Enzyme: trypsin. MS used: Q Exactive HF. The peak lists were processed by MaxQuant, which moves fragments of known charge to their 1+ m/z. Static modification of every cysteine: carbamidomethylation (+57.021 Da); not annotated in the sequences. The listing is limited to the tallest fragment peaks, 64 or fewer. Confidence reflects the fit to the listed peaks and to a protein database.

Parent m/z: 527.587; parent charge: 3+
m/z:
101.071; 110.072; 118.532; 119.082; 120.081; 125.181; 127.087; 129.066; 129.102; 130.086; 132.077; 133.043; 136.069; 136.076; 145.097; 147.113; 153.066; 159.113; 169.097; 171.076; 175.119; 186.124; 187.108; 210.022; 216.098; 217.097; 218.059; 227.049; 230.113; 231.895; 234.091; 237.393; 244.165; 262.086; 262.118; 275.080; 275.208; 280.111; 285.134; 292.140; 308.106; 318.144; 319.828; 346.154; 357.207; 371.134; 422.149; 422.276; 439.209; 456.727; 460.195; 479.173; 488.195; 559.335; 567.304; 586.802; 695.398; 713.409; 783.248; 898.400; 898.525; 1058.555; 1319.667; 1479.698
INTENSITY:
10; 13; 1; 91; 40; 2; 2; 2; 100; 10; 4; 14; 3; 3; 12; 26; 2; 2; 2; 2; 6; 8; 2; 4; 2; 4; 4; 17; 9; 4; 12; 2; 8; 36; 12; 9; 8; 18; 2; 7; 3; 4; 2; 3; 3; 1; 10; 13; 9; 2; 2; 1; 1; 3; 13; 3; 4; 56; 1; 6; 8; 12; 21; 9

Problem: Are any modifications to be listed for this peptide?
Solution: No, none to report.

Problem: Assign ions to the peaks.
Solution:
129.10,y1-H2O
713.41,y6
120.08,F immonium
262.09,b2
147.11,y1
1319.67,y11
133.04,C(cam) immonium
422.28,y3
567.30,internal-PGHFK
110.07,H immonium
1058.56,y9
234.09,a2
130.09,y1-NH3
422.15,internal-CFN
1479.70,y12
439.21,internal-PGHF
898.53,y8
275.21,y2
292.14,internal-PGH
346.15,internal-CGK
357.21,y6++
559.34,y4
586.80,y10++
460.20,internal-NCGK
479.17,internal-FNCG

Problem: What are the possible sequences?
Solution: TCFNCGKPGHFKK
Posterior probability: 99%
Not ruled out: none

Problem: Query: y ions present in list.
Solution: y1, y2, y3, y4, y6, y8, y9, y10, y11 and y12.